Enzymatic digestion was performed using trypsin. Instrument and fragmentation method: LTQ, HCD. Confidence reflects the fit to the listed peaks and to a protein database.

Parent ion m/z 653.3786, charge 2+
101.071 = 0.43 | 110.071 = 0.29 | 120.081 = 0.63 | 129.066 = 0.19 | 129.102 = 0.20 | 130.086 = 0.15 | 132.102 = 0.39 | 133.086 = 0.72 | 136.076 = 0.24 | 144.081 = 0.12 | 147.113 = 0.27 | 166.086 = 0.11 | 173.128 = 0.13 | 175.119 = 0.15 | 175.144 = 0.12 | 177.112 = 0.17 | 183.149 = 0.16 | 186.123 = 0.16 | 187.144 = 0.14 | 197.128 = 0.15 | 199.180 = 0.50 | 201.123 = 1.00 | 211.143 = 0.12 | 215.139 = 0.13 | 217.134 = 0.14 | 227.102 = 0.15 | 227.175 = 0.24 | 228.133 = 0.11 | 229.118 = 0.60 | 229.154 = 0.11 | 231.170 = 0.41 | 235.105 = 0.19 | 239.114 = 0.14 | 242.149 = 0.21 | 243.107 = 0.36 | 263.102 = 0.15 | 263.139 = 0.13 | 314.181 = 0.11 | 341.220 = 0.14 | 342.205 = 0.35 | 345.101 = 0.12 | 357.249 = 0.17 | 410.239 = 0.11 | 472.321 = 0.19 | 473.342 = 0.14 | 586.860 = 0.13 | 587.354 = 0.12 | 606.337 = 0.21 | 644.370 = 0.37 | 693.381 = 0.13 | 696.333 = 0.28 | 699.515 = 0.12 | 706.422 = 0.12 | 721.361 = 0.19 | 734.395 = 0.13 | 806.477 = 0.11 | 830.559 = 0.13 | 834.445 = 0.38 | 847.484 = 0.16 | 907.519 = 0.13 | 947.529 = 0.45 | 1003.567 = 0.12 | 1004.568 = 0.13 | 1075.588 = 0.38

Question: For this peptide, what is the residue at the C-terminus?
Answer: Leucine or isoleucine (L/I)

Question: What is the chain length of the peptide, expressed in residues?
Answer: 11 residues in total.

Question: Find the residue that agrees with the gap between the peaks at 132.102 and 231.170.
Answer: Spacing 99.068 -> valine (V), residue mass 99.068.

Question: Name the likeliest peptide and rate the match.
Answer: DIIQNHLLQVL - 99%

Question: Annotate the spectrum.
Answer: 132.102 = y1 | 231.170 = y2 | 229.118 = b2 | 342.205 = b3 | 721.361 = b6 | 834.445 = b7 | 947.529 = b8 | 1075.588 = b9 | 341.220 = y3-H2O | 410.239 = y7-NH3²⁺ | 587.354 = y10-NH3²⁺ | 201.123 = a2 | 644.370 = precursor-H2O²⁺ | 101.071 = imm. Q | 110.071 = imm. H

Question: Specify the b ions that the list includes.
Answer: b2, b3, b6, b7, b8 and b9.

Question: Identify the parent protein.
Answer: Glucose-6-phosphate 1-dehydrogenase 5, cytoplasmic (G6PD5, Q9LK23), residues 270 to 280; it is shared, with other genes numbering 3.